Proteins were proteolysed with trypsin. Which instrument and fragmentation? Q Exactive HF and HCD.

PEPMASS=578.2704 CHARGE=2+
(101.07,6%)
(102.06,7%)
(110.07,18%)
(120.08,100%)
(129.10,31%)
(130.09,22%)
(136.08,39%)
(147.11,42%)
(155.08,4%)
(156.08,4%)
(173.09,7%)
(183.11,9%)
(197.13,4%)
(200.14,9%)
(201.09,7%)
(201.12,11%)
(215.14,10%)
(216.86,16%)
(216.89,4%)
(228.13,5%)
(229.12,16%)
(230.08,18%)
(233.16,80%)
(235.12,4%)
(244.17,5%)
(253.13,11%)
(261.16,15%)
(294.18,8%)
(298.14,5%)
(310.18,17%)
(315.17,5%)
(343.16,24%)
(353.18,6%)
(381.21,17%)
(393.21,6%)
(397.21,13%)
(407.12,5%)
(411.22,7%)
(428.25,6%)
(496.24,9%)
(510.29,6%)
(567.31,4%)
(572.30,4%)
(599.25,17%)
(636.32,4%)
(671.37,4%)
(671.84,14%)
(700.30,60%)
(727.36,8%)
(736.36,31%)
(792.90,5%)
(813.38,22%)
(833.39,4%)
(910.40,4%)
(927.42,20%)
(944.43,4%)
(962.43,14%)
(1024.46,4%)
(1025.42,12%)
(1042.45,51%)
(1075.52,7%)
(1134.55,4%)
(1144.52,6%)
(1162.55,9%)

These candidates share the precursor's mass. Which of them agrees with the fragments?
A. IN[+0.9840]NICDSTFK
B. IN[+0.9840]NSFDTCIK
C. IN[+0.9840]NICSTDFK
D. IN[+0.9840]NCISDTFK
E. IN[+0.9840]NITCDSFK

E = IN[+0.9840]NITCDSFK. Matched ions (b and y): 8 for A, 6 for B, 8 for C, 7 for D and 11 for E.

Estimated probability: 99%
Labelled peaks:
120.08 imm(F)
700.30 y6
1042.45 y9
147.11 y1
129.10 y1-H2O
343.16 b3
813.38 y7
130.09 y1-NH3
927.42 y8
230.08 int N[+0.9840]N
381.21 y3
599.25 y5
229.12 b2
1025.42 y9-NH3
201.12 a2
215.14 int IT
496.24 y4
200.14 int NI-CO
294.18 y2
228.13 int NI
315.17 a3
407.12 int TCDS
197.13 int IT-H2O
910.40 y8-NH3